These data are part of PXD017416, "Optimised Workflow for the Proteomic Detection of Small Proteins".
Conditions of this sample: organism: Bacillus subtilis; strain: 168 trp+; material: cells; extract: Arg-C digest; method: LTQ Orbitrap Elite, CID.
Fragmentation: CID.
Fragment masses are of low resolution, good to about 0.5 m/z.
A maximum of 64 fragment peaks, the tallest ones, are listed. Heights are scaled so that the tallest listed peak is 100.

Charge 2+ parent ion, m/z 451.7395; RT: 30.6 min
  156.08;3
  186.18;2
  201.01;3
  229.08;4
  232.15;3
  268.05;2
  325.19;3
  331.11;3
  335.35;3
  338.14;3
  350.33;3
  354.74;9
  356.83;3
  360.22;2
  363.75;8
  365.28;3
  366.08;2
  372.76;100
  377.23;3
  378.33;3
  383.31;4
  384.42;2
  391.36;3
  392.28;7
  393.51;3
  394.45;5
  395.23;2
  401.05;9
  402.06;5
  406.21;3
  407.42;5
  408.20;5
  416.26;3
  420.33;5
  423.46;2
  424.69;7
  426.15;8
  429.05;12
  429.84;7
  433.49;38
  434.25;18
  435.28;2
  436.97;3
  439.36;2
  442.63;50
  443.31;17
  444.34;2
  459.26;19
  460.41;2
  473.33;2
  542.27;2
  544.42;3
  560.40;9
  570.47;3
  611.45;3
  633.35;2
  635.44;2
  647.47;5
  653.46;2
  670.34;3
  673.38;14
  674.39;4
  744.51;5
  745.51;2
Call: TGPSTGAVGR
Estimated confidence: high, 99%
Mods: none
Monoisotopic mass: 901.4617 Da
Mass error: +3.0 ppm
Explained intensity: 43%
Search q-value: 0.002
Observed mass: 901.464 Da
Order taken from the database: T1-G2, G6-V8, G9-R10
Fragment ions:
  156.08;3 <?>
  186.18;2 <?>
  201.01;3 <?>
  229.08;4 <?>
  232.15;3 <y_2>
  268.05;2 <?>
  325.19;3 <b_4-18>
  331.11;3 <?>
  335.35;3 <?>
  338.14;3 <?>
  350.33;3 <?>
  354.74;9 <?>
  356.83;3 <?>
  360.22;2 <?>
  363.75;8 <?>
  365.28;3 <?>
  366.08;2 <?>
  372.76;100 <y_8^2+>
  377.23;3 <?>
  378.33;3 <?>
  383.31;4 <?>
  384.42;2 <?>
  391.36;3 <?>
  392.28;7 <?>
  393.51;3 <?>
  394.45;5 <?>
  395.23;2 <?>
  401.05;9 <?>
  402.06;5 <?>
  406.21;3 <?>
  407.42;5 <?>
  408.20;5 <?>
  416.26;3 <?>
  420.33;5 <?>
  423.46;2 <?>
  424.69;7 <?>
  426.15;8 <b_5-18>
  429.05;12 <?>
  429.84;7 <?>
  433.49;38 <?>
  434.25;18 <?>
  435.28;2 <?>
  436.97;3 <?>
  439.36;2 <?>
  442.63;50 <prec-18^2+>
  443.31;17 <?>
  444.34;2 <?>
  459.26;19 <y_5>
  460.41;2 <y_5 isotope>
  473.33;2 <?>
  542.27;2 <?>
  544.42;3 <?>
  560.40;9 <y_6>
  570.47;3 <?>
  611.45;3 <?>
  633.35;2 <?>
  635.44;2 <?>
  647.47;5 <y_7>
  653.46;2 <?>
  670.34;3 <?>
  673.38;14 <?>
  674.39;4 <?>
  744.51;5 <y_8>
  745.51;2 <y_8 isotope>